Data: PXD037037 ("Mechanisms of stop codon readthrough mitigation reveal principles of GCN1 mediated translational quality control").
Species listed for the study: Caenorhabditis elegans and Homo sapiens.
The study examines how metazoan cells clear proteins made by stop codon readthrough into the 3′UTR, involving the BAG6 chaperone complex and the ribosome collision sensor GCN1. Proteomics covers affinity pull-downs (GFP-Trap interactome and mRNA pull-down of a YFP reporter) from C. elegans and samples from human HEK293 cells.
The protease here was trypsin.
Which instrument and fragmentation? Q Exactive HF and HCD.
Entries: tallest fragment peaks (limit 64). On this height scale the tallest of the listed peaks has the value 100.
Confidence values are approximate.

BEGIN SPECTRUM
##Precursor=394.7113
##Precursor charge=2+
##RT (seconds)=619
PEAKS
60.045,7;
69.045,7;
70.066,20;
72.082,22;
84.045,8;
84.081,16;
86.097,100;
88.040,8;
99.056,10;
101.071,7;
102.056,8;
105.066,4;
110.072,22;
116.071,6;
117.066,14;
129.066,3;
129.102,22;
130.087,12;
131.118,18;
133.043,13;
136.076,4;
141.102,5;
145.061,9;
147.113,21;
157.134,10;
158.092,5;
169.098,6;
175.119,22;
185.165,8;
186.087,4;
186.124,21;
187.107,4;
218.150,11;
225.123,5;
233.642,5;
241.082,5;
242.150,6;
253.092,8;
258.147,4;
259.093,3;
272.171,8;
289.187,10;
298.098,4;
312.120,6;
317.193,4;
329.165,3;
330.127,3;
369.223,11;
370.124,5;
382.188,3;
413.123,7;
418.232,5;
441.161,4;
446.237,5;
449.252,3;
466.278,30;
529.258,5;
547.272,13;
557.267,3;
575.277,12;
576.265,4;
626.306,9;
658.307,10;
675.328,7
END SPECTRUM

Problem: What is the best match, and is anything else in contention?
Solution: LQEEAAK 99%

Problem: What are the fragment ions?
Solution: [(147.113, "y1"), (218.150, "y2"), (289.187, "y3"), (418.232, "y4"), (547.272, "y5"), (675.328, "y6"), (242.150, "b2"), (129.102, "y1-H2O"), (130.087, "y1-NH3"), (529.258, "y5-H2O"), (658.307, "y6-NH3"), (329.165, "y6-H2O^2"), (225.123, "b2-NH3"), (312.120, "int. EEA-H2O"), (330.127, "int. EEA"), (84.045, "imm E-H2O"), (84.081, "imm K-NH3"), (86.097, "imm L/I"), (101.071, "imm Q"), (102.056, "imm E")]

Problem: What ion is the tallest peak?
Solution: m/z 86.097 is identified as imm L/I, representing the immonium ion of leucine or isoleucine.

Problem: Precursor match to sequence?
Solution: With a calculated m/z of 394.7111, the error comes to +0.6 ppm.

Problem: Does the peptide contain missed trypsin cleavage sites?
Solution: None.

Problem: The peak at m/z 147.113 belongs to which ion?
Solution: The peak at m/z 147.113 comes from y1, that is, the last residue (K), charge 1+.